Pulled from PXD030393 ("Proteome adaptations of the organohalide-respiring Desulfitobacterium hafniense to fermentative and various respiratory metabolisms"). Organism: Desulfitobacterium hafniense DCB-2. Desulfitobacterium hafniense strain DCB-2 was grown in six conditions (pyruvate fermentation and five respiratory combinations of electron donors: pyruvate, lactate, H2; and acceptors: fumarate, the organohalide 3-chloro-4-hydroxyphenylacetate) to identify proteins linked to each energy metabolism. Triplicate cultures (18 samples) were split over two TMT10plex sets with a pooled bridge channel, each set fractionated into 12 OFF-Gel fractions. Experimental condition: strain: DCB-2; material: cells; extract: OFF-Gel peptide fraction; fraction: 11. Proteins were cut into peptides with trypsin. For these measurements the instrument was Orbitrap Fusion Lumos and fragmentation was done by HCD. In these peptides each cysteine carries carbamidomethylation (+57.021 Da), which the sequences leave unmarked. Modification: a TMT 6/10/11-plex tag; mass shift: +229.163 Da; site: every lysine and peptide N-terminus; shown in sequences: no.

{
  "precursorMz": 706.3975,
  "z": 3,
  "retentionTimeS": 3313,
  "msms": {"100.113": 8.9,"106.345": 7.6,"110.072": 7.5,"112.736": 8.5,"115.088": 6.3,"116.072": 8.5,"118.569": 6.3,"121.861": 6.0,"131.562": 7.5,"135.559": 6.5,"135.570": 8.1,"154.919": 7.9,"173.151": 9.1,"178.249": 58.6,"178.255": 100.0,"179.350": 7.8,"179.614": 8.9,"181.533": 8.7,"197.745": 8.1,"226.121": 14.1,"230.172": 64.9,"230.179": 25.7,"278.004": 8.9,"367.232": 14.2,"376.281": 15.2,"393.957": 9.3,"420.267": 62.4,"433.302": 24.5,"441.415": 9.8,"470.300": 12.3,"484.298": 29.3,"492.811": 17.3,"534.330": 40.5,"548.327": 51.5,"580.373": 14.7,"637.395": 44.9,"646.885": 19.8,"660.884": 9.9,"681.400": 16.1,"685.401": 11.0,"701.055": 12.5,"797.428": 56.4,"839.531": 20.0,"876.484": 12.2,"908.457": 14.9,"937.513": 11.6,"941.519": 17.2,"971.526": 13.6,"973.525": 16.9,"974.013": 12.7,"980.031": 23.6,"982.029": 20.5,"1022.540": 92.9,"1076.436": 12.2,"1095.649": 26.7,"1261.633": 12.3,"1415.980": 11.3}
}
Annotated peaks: y1 +K (376.281) | y2 +G (433.302) | y3 +F (580.373) | y4 +G (637.395) | y5 +C (797.428) | y7 +PQ (1022.540) | b1 +H (367.232) | b3 +KD (839.531) | b3^2 (420.267) | b4^2 +Q (484.298) | b5 +Q (1095.649) | b5^2 (548.327) | b7^2 +PQ (660.884) | y6-NH3 (908.457) | y9-NH3 (1261.633) | H immonium (110.072) | intact tag (230.172)
Ranked matches:
#1 HKDQQPQCGFGK	0.99
Chemical formula: C84[13C]12H152N23[15N]3O25S | Share of listed intensity explained: 47% | Backbone bonds with an ion: 9 of 11 | Protein: Carbon monoxide dehydrogenase (Dhaf_3792, B8FRP8) | Protein positions: 30-41 | Measured neutral mass: 2116.171 Da